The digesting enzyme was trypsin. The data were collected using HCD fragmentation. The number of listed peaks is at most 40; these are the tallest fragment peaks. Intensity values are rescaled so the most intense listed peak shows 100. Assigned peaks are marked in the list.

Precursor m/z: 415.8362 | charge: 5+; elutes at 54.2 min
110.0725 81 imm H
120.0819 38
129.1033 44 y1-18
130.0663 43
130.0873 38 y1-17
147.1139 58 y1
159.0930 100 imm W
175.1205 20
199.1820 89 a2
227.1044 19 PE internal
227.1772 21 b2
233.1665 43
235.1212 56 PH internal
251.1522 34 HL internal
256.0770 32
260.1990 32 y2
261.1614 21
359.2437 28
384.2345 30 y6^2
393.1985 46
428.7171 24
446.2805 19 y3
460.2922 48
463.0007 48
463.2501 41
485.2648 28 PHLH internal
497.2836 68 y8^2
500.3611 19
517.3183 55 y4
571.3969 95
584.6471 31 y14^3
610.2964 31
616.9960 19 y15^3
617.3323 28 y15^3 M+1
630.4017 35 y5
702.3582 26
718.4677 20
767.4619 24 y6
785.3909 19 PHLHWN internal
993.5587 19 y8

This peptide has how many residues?
Residues: 17.

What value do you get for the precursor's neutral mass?
Neutral mass = 5 × (m/z − 1.00728) = 2074.145 Da.

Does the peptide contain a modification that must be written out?
No, there is none to report.

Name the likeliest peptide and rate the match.
LLPHLHWNAPEHLAWLK
How sure: confident
Could also be: none found

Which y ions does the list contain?
y1, y2, y3, y4, y5, y6, y8, y14 and y15.

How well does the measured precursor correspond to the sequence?
The error is +8.7 ppm relative to the theoretical m/z of 415.8326.

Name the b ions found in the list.
b2.

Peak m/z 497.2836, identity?
The peak at m/z 497.2836 is the ion y8^2, which here means the last 8 residues (PEHLAWLK), charge 2+.